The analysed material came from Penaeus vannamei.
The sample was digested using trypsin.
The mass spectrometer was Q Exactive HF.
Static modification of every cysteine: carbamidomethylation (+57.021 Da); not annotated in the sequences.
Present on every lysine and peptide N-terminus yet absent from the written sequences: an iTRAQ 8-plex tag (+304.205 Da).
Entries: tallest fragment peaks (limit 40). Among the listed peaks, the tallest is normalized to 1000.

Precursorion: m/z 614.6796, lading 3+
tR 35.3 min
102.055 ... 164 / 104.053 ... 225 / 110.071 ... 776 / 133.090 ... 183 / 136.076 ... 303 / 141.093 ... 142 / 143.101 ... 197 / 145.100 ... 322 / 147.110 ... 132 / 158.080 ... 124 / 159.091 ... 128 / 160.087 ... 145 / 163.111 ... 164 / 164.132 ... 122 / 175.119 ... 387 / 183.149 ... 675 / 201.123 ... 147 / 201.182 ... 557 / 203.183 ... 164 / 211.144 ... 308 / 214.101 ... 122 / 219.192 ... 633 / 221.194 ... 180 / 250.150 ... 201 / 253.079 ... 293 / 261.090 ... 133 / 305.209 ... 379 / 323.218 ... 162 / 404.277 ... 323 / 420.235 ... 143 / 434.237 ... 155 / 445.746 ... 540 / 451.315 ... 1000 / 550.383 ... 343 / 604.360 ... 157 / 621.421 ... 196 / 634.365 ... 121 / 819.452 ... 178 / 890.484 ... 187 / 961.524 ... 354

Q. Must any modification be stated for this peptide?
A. None.

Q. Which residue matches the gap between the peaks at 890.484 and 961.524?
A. With a residue mass of 71.037, alanine (A) matches the gap of 71.040.

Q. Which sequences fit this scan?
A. {"VAETNAAMEAVK": "firm"}

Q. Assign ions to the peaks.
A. 451.315 = y1 | 550.383 = y2 | 621.421 = y3 | 404.277 = b1 | 604.360 = b3 | 819.452 = b5 | 890.484 = b6 | 961.524 = b7 | 102.055 = immonium E | 104.053 = immonium M | 305.209 = tag ion

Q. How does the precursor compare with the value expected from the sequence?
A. A theoretical m/z of 614.6799 puts the error at -0.5 ppm.